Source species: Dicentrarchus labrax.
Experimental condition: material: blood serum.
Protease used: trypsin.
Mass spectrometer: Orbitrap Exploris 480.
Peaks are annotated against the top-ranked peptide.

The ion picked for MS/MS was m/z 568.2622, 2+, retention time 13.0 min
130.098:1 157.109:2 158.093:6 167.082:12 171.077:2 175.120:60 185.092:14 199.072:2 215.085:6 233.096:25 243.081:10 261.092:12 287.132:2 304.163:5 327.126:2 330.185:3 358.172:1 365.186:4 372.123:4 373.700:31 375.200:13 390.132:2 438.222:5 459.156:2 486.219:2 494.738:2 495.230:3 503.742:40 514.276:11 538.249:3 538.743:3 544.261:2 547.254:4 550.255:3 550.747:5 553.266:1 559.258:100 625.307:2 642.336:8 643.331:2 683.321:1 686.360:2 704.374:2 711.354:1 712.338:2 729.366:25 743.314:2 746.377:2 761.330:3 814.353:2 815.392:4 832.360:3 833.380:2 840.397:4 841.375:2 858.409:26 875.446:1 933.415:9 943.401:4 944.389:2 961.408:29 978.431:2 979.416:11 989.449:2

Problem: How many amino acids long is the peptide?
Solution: Peptide length = 9 residues.

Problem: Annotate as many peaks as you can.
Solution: {"559.258": "p-H2O 2+", "175.120": "y1", "503.742": "y8 2+", "373.700": "y6 2+", "961.408": "b8", "858.409": "y7-NH3", "729.366": "y6-NH3", "233.096": "a2", "375.200": "y3", "261.092": "b2", "514.276": "y4-NH3", "243.081": "b2-H2O", "933.415": "a8", "642.336": "y5-NH3", "158.093": "y1-NH3", "438.222": "y7 2+", "304.163": "y2", "943.401": "b8-H2O", "365.186": "y6-NH3 2+", "372.123": "b3-H2O", "761.330": "b6", "495.230": "y8-NH3 2+", "832.360": "b7", "330.185": "y5 2+", "944.389": "b8-NH3", "989.449": "y8-NH3", "494.738": "y8-H2O 2+", "459.156": "b4-H2O", "743.314": "b6-H2O", "157.109": "y1-H2O", "390.132": "b3", "814.353": "b7-H2O", "358.172": "y3-NH3"}

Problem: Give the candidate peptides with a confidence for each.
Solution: EMESQRAER
ID confidence: 0.99
Not ruled out: none close

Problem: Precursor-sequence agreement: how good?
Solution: The deviation from the calculated m/z of 568.2617 is +0.9 ppm.

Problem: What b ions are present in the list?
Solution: b2, b3, b6, b7 and b8.

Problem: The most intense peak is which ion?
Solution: The peak at m/z 559.258 is the ion p-H2O 2+, which here means the whole peptide after loss of water.